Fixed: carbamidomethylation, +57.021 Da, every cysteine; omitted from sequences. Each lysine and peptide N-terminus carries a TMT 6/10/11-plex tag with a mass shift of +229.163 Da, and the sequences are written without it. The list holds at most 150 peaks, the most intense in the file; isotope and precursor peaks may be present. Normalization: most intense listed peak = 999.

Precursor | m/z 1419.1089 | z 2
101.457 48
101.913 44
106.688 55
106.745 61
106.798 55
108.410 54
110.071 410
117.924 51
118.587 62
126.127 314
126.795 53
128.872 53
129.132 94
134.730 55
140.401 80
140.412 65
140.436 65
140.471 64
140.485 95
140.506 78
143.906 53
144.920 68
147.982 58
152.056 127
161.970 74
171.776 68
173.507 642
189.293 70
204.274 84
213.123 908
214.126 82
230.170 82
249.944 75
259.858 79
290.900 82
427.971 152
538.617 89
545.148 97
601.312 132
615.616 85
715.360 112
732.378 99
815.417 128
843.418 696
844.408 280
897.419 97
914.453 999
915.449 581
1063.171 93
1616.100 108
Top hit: AEGNNQAPGEEEEEEEEATNTHPP, probability 60%; something else, probability 40%
Precursor neutral mass: 2836.203 Da
Ion assignments: b7 at 914.453, y2 at 213.123, b6 at 843.418, b7 iso1 at 915.449, H immonium at 110.071, reporter at 126.127, b4 at 601.312, a6 at 815.417, b5 at 715.360, b7-17 at 897.419, reporter at 129.132, whole tag at 230.170, y2 iso1 at 214.126

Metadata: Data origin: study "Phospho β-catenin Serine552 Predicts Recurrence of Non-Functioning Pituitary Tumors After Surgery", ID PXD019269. Sample origin: Homo sapiens. Conditions of this sample: material: pituitary tumour tissue; clinical group: non-functioning pituitary tumour; extract: TiO2 phosphopeptide enrichment; tmt channels: non-invasive/non-recurrent (126), invasive (127, 129), recurrent (130); fraction: bRPLC fraction 6. Cleavage enzyme: trypsin. The spectra come from LTQ Orbitrap, and fragmentation was by HCD.